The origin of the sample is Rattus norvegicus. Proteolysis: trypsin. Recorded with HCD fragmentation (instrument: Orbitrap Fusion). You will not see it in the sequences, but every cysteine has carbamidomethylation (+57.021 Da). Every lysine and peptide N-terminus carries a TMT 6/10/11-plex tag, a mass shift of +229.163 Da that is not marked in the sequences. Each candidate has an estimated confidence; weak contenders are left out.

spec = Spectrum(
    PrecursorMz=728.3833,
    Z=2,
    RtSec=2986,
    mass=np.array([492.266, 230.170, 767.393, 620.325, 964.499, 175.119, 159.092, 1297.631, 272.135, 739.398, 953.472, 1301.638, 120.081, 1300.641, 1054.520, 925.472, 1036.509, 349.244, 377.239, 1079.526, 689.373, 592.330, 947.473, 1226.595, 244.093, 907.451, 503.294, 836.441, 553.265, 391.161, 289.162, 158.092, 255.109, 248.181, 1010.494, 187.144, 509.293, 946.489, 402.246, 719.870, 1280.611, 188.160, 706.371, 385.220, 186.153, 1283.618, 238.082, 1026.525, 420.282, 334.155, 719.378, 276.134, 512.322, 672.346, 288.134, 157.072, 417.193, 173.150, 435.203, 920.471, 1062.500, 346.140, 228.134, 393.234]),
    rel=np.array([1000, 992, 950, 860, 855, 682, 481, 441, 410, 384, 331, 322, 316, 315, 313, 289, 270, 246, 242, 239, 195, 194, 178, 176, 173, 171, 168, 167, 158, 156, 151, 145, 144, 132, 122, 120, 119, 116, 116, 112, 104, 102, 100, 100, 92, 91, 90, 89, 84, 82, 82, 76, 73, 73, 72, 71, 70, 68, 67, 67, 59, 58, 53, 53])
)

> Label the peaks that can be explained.
y1: 175.119
y2: 289.162
y3: 402.246
y4: 503.294
y5: 689.373
y6: 836.441
y7: 964.499
y8: 1079.526
b1: 377.239
b2: 492.266
b3: 620.325
b4: 767.393
b5: 953.472
b6: 1054.520
y1-NH3: 158.092
y2-NH3: 272.135
y3-NH3: 385.220
y5-NH3: 672.346
y7-H2O: 946.489
y7-NH3: 947.473
y8-NH3: 1062.500
b6-H2O: 1036.509
a1: 349.244
a3: 592.330
a4: 739.398
a5: 925.472
a6: 1026.525
precursor-H2O(2+): 719.378
precursor-NH3(2+): 719.870
internal-IN: 228.134
internal-DQ: 244.093
internal-QF: 276.134
internal-WT: 288.134
internal-FW: 334.155
internal-DQF: 391.161
internal-FWT-H2O: 417.193
internal-FWT: 435.203
imm(F): 120.081
imm(W): 159.092
whole tag: 230.170

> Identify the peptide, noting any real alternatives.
{"FDQFWTINR": "99%"}

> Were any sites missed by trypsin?
There are none.